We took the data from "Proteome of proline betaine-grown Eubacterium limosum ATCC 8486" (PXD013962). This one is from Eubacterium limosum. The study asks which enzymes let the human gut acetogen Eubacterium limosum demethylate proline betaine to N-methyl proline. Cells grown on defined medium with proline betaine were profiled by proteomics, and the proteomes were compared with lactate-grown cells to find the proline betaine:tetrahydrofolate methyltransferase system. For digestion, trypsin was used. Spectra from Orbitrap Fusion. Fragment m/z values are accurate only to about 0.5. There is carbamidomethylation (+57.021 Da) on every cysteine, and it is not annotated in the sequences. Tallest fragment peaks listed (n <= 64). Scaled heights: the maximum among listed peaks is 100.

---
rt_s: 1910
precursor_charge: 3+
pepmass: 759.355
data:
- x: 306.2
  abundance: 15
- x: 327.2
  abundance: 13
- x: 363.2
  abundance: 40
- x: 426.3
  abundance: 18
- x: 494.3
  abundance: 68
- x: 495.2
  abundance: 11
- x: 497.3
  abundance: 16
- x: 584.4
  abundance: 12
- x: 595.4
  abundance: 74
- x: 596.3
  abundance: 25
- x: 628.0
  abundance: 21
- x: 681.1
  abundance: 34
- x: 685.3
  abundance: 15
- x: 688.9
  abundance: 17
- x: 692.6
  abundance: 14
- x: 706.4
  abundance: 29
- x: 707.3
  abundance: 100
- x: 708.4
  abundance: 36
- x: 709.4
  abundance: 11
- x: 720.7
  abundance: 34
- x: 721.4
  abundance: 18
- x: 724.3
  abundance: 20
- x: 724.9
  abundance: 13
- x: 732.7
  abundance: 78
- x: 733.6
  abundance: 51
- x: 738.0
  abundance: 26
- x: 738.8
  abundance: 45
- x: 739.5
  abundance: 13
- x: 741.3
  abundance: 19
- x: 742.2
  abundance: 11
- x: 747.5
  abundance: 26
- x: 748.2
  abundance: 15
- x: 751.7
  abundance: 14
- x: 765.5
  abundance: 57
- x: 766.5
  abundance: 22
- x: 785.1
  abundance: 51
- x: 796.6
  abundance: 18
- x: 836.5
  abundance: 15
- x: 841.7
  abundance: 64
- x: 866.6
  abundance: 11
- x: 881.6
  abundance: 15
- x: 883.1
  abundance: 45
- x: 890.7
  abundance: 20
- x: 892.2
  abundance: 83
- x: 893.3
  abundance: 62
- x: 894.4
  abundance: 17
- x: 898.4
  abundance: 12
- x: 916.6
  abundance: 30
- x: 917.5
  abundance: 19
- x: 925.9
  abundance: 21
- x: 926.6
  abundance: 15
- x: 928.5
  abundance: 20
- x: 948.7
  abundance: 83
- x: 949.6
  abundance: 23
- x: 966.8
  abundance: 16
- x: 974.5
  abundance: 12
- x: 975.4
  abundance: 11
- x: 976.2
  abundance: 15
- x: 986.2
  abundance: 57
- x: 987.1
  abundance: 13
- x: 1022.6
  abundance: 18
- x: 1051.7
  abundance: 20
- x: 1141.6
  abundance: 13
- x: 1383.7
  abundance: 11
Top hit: YYVASTACGPALEGAGLTMGMR
Probability: 0.99
Next best: none in contention
Mods: only the fixed ones; Explained intensity: 60%; Residues whose order the peaks leave open: A7-C8, G9-A11
Peaks accounted for:
ion	m/z
b(18)^2	892.2
b(19)-H2O^2	948.7
y(5)	595.4
y(4)	494.3
b(17)^2	841.7
b(20)^2	986.2
y(7)	765.5
b(16)^2	785.1
b(18)-H2O^2	883.1
y(3)	363.2
y(6)	708.4
y(14)^2	681.1
b(14)^2	720.7
y(7)-H2O or b(15)-H2O^2	747.5
y(5) iso1	596.3
y(7) iso1	766.5
b(12)^2	628.0
y(19)^2	925.9
b(21)^2	1051.7
y(18)^2	890.7
y(10)	1022.6
y(16)^2	796.6
b(3)	426.3
b(4)	497.3
b(6)	685.3
y(18)-H2O^2	881.6
y(8)	836.5
y(2)	306.2
b(13)^2	692.6
b(11)	1141.6
b(2)	327.2
b(8)-H2O	898.4
b(5)	584.4
y(4) iso1	495.2
b(13)	1383.7
y(6) iso1	709.4